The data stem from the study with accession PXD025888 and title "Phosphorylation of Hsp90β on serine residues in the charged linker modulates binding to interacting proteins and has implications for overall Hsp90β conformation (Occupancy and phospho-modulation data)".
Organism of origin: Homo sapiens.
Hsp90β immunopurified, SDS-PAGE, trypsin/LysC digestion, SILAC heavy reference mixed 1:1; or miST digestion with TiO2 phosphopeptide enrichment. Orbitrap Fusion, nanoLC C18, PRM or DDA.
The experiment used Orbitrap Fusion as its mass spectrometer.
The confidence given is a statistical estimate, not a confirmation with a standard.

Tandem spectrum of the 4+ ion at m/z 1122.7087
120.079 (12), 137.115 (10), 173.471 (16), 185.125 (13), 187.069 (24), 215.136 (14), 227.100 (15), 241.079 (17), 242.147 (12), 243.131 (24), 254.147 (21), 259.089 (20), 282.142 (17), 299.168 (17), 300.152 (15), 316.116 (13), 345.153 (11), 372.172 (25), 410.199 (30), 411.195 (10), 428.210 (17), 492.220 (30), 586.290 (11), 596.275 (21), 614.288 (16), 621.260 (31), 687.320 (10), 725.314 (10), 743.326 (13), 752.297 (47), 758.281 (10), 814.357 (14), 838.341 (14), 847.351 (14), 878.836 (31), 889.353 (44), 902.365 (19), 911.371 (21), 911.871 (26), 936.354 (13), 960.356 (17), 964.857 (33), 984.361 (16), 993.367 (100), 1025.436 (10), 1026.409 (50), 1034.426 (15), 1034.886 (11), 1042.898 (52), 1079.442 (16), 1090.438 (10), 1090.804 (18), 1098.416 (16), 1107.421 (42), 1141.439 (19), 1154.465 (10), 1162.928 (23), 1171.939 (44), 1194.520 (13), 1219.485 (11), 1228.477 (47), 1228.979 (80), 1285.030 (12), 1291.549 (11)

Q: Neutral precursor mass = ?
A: First m/z − 1.00728, then × 4: 4486.806 Da.

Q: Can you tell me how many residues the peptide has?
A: Number of residues: 37.

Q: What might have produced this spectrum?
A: EGIQWEAK(+8)EDNS(ph)EGEEILEEVGGDLEEEDDHHMEFC(cam)R(+10)
Reliability: very strong, 99%

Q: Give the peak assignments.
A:
- 185.125: y1
- 345.153: y2
- 492.220: y3
- 621.260: y4
- 752.297: y5
- 889.353: y6
- 1026.409: y7
- 1141.439: y8
- 878.836: y13²⁺
- 936.354: y14²⁺
- 964.857: y15²⁺
- 993.367: y16²⁺
- 1042.898: y17²⁺
- 1107.421: y18²⁺
- 1171.939: y19²⁺
- 1228.477: y20²⁺
- 1285.030: y21²⁺
- 1090.438: y36⁴⁺
- 187.069: b2
- 300.152: b3
- 428.210: b4
- 614.288: b5
- 743.326: b6
- 814.357: b7
- 1194.520: b10
- 960.356: b16²⁺
- 984.361: y16-H2O²⁺
- 1098.416: y18-H2O²⁺
- 1162.928: y19-H2O²⁺
- 1219.485: y20-H2O²⁺
- 282.142: b3-H2O
- 410.199: b4-H2O
- 596.275: b5-H2O
- 725.314: b6-H2O
- 1291.549: b11-NH3
- 911.371: b16-H3PO4²⁺
- 586.290: a5
- 215.136: internal EI-CO
- 241.079: internal EE-H2O
- 242.147: internal IQ
- 243.131: internal EI
- 259.089: internal EE
- 299.168: internal GIQ
- 372.172: internal EEI
- 120.079: imm F
- 411.195: b4-H2O iso1
- 911.871: b16-H3PO4²⁺ iso1
- 1228.979: y20²⁺ iso1